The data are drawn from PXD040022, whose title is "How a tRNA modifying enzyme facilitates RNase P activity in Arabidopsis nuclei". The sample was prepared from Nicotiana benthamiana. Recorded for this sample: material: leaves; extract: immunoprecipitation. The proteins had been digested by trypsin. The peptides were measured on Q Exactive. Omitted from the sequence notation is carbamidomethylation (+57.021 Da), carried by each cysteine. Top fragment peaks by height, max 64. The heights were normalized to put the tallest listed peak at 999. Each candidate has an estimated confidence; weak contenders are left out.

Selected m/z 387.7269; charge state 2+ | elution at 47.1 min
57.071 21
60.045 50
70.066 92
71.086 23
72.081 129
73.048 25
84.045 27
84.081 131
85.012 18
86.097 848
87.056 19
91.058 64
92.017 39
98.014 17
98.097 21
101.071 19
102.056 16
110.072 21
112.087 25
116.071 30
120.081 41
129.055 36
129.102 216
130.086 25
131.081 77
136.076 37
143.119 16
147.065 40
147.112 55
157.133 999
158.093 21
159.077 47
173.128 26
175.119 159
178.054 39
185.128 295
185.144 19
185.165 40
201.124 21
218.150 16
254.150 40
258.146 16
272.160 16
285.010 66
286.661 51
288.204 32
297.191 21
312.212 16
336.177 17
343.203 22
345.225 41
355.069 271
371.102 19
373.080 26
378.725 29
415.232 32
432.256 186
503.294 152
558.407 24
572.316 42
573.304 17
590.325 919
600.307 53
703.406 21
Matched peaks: a2+ at 157.133 | y6+ at 590.325 | imm. L/I at 86.097 | b2+ at 185.128 | y4+ at 432.256 | y1+ at 175.119 | y5+ at 503.294 | int(SA-CO) at 131.081 | y6-H2O++ at 286.661 | imm. S at 60.045 | int(SA) at 159.077 | y6-H2O+ at 572.316 | y3+ at 345.225 | b3-H2O+ at 254.150 | y4-NH3+ at 415.232 | y2+ at 288.204 | parent-H2O++ at 378.725 | int(LS-CO) at 173.128 | imm. R-NH3 at 112.087 | b4+ at 343.203 | y7+ at 703.406 | int(LS) at 201.124 | y1-NH3+ at 158.093 | y6-NH3+ at 573.304 | b3+ at 272.160 | int(SGL) at 258.146
Top candidate: ALSASGLR 99%
Modified residues: none
Error: -0.4 ppm
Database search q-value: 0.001
Termini: one end was not made by the enzyme